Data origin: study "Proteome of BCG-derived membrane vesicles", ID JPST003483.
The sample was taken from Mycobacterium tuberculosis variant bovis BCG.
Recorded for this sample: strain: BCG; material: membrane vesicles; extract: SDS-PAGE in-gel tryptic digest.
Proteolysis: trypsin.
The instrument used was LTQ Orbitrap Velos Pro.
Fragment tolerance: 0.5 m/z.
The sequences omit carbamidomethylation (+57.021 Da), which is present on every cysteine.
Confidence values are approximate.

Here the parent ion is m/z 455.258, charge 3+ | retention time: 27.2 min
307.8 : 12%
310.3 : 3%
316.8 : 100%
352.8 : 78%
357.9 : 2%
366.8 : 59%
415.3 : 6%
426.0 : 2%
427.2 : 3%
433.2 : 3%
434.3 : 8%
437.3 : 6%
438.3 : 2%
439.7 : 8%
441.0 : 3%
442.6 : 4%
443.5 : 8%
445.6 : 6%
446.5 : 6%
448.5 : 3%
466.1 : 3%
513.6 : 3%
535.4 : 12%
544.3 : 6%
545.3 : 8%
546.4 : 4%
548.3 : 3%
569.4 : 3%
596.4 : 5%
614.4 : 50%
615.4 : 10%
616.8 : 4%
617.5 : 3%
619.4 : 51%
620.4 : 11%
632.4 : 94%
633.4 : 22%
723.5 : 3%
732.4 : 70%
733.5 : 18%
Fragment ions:
m/z 434.3: y4
m/z 535.4: y5
m/z 632.4: y6
m/z 316.8: y6²⁺
m/z 544.3: y10²⁺
m/z 433.2: b3
m/z 548.3: b4
m/z 619.4: b5
m/z 732.4: b6
m/z 366.8: b6²⁺
m/z 307.8: y6-H2O²⁺
m/z 620.4: b5 M+1
m/z 633.4: y6 M+1
m/z 733.5: b6 M+1
Top hit: IYRDALPTLSSK (99%)
Modifications: none
Matched intensity: 67%
Backbone bonds with an ion: 7 of 11
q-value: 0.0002
Residues the ladder does not order: I1-Y2, L9-K12